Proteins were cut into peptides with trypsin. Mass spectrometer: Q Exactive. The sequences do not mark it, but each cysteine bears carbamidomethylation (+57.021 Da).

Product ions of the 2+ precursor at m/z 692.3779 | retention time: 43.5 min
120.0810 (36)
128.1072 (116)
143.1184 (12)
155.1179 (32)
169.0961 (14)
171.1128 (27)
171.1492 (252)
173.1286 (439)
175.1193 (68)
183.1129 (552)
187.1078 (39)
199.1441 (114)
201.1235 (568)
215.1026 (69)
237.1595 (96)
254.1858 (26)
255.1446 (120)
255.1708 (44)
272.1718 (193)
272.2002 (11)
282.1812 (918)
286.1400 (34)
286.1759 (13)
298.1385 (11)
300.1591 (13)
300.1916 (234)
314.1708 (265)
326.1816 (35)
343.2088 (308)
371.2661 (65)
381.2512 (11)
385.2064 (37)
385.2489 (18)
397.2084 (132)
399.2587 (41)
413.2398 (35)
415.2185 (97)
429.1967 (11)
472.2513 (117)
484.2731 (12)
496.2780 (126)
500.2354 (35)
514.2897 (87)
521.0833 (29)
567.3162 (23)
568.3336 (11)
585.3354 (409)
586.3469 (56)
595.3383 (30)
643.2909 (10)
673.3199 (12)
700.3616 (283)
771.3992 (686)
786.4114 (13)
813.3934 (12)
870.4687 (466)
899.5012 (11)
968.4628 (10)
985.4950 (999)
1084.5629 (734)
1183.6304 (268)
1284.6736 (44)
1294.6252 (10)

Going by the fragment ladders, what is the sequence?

With m/z 692.3779 and charge 2+, the precursor has a neutral mass of 1382.741 Da.

Series: y; read from: C-terminus; start: water plus a proton (19.018):
y1 175.1193: +156.1015 = R
y2 272.1718: +97.0525 = P
y3 343.2088: +71.0370 = A
y4 472.2513: +129.0425 = E
y5 585.3354: +113.0841 = L/I
y6 700.3616: +115.0262 = D
y7 771.3992: +71.0376 = A
y8 870.4687: +99.0695 = V
y9 985.4950: +115.0263 = D
y10 1084.5629: +99.0679 = V
y11 1183.6304: +99.0675 = V
y12 1284.6736: +101.0432 = T
Gap between the last y ion and the whole peptide (MH+): 99.07 = V

b ladder (N-terminus first), start = proton (1.007):
b2 201.1235: +200.1162 = possibly L/I + S, or T + V (order not shown)
b3 300.1916: +99.0681 = V
b4 399.2587: +99.0671 = V
b5 514.2897: +115.0310 = D

The spectrum matches VTVVDVADLEAPR, whose calculated mass is 1382.741 Da. The steps do not tell L from I, so the letters chosen there are not shown by the ladders.

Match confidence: confident
Ions assigned: 143.1184 -> internal VA-28, 169.0961 -> internal AP, 171.1128 -> internal VA, 171.1492 -> internal VV-28, 173.1286 -> a2, 175.1193 -> y1, 183.1129 -> b2-18, 187.1078 -> internal VD-28, 199.1441 -> internal VV, 201.1235 -> b2, 215.1026 -> internal VD, 255.1446 -> y2-17, 272.1718 -> y2, 272.2002 -> a3, 282.1812 -> b3-18, 286.1400 -> internal DVA, 298.1385 -> internal EAP, 300.1916 -> b3, 314.1708 -> internal VVD, 326.1816 -> y3-17, 343.2088 -> y3, 371.2661 -> a4, 381.2512 -> b4-18, 385.2064 -> internal VDVA, 399.2587 -> b4, 413.2398 -> internal VVDV, 415.2185 -> internal TVVD, 429.1967 -> internal ADLE, 472.2513 -> y4, 496.2780 -> b5-18, 514.2897 -> b5, 585.3354 -> y5, 700.3616 -> y6, 771.3992 -> y7, 870.4687 -> y8, 968.4628 -> y9-17, 985.4950 -> y9, 1084.5629 -> y10, 1183.6304 -> y11, 1284.6736 -> y12